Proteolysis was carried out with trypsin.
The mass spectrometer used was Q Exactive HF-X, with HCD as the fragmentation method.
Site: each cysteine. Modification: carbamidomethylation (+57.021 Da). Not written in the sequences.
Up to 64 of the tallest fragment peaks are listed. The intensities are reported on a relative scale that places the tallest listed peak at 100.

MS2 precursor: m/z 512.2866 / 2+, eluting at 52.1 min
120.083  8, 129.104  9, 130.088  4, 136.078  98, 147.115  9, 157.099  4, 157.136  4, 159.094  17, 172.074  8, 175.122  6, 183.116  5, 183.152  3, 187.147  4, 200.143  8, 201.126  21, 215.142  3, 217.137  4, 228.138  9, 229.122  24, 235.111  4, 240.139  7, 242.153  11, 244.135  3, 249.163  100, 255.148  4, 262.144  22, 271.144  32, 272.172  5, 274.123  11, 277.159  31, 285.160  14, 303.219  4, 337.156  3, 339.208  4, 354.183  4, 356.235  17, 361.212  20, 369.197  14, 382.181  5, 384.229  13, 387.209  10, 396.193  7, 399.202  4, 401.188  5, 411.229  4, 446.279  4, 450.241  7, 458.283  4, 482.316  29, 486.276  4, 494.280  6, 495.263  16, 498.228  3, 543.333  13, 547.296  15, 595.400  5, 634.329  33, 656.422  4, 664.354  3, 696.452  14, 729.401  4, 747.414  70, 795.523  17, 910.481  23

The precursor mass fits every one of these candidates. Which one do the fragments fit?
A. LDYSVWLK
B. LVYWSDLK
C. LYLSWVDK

The answer is C, LYLSWVDK. Matched b and y fragment ions: 4 for A, 2 for B and 8 for C.

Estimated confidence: secure
Assigned peaks: 249.163 a2, 136.078 Imm-Y, 747.414 y6, 634.329 y5, 277.159 b2, 910.481 y7, 262.144 y2, 201.126 LS internal, 361.212 y3, 159.094 Imm-W, 547.296 y4, 369.197 LSW-H2O internal, 274.123 SW internal, 387.209 LSW internal, 129.104 y1-H2O, 147.115 y1, 183.116 LS-H2O internal, 401.188 WVD internal, 130.088 y1-NH3, 486.276 LSWV internal, 729.401 y6-H2O, 244.135 y2-H2O
Likely also present: THPLTNLVLPGITR (3+), giving 175.122 y1, 446.279 y4, 543.333 y5, 656.422 y6, 664.354 b6